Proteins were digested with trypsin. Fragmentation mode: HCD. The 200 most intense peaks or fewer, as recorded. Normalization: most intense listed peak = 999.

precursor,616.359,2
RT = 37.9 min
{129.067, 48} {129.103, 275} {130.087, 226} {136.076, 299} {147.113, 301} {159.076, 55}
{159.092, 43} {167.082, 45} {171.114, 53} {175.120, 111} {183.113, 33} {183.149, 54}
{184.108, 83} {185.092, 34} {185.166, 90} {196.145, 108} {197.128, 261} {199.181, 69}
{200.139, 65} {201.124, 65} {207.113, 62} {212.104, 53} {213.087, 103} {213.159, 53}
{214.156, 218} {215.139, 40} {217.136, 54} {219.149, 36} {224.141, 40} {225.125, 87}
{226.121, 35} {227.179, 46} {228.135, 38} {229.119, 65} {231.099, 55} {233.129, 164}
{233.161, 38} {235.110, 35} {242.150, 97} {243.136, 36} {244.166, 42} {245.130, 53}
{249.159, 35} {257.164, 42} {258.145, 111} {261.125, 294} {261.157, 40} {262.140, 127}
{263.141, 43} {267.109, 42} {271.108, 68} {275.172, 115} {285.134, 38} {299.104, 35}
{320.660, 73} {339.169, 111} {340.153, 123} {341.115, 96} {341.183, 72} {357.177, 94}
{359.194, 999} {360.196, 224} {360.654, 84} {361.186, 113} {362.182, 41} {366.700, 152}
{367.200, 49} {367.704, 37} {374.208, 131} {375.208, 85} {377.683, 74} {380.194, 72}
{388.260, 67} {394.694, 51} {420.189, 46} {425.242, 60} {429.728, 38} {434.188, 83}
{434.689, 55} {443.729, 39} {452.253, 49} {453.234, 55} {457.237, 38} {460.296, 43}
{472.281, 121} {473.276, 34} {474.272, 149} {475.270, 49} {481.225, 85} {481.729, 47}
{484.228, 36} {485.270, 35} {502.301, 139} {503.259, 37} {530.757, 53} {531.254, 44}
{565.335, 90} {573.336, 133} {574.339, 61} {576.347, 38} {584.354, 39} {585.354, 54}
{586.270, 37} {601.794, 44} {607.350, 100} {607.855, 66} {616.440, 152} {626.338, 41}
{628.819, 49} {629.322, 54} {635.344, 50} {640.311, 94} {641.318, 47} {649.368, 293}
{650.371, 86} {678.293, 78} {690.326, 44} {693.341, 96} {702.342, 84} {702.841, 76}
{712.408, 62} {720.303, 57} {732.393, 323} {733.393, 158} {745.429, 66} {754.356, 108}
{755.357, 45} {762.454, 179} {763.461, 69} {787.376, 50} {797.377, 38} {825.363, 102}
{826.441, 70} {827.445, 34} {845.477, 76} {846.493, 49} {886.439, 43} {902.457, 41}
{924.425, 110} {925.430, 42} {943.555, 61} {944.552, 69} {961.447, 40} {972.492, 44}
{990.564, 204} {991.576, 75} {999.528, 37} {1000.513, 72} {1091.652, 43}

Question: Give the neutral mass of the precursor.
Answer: Result 1230.703 Da; calc: (m/z − 1.00728) × 2.

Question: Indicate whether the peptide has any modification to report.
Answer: No, nothing to report.

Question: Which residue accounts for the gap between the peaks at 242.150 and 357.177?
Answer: Observed 115.027, residue mass 115.027, matched to aspartate (D).

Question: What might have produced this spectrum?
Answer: QLDLLFNLQK
Probability: 0.99

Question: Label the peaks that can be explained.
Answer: 147.113 = y1; 275.172 = y2; 388.260 = y3; 502.301 = y4; 649.368 = y5; 762.454 = y6; 990.564 = y8; 242.150 = b2; 357.177 = b3; 129.103 = y1-H2O; 130.087 = y1-NH3; 257.164 = y2-H2O; 258.145 = y2-NH3; 485.270 = y4-NH3; 745.429 = y6-NH3; 224.141 = b2-H2O; 225.125 = b2-NH3; 339.169 = b3-H2O; 340.153 = b3-NH3; 452.253 = b4-H2O; 453.234 = b4-NH3; 565.335 = b5-H2O; 712.408 = b6-H2O; 826.441 = b7-H2O; 214.156 = a2; 607.350 = p-H2O^2+; 503.259 = internal-FNLQ; 607.855 = p-H2O^2+ M+1; 650.371 = y5 M+1; 763.461 = y6 M+1; 827.445 = b7-H2O M+1; 991.576 = y8 M+1
Likely co-fragmented peptide: NPYLEHFVLPYIPDK, 3+, precursor 615.66. Ions: 212.104 = b2; 262.140 = y2; 359.194 = y3; 472.281 = y4; 635.344 = y5; 732.393 = y6; 754.356 = b6; 845.477 = y7; 944.552 = y8